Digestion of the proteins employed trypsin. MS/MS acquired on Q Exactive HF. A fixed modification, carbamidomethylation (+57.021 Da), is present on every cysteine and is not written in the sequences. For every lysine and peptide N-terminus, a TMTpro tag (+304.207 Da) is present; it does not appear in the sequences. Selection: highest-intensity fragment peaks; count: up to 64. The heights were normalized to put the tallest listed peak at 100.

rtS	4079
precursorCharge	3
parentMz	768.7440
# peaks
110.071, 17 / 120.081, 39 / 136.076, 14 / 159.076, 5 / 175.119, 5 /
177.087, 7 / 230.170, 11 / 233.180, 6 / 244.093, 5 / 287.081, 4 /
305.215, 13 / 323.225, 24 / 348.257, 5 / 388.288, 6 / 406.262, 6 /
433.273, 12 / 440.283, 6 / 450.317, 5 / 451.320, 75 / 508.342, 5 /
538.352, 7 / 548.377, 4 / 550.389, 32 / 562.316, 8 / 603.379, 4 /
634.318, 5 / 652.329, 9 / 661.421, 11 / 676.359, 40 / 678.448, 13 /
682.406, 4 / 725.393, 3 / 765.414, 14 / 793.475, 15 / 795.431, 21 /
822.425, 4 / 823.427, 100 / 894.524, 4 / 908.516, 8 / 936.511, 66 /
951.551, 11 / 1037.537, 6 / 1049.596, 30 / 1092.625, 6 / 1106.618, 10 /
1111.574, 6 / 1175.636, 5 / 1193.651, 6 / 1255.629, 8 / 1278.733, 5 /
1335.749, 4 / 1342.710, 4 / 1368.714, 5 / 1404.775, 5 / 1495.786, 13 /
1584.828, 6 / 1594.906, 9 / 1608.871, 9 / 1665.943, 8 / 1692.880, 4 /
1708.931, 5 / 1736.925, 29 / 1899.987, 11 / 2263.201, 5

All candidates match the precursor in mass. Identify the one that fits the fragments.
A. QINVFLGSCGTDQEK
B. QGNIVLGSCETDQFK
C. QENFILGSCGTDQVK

Answer: C (QENFILGSCGTDQVK). Compare the matched b and y ions: 2 for A, 2 for B and 17 for C.

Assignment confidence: very high
Fragment assignments: 451.320: y1, 550.389: y2, 678.448: y3, 793.475: y4, 894.524: y5, 951.551: y6, 1111.574: y7, 1255.629: y9, 1368.714: y10, 433.273: b1, 562.316: b2, 676.359: b3, 823.427: b4, 936.511: b5, 1049.596: b6, 1106.618: b7, 1193.651: b8, 661.421: y3-NH3, 1175.636: b8-H2O, 795.431: a4, 908.516: a5, 159.076: int. GT, 244.093: int. EN, 120.081: imm F, 305.215: whole tag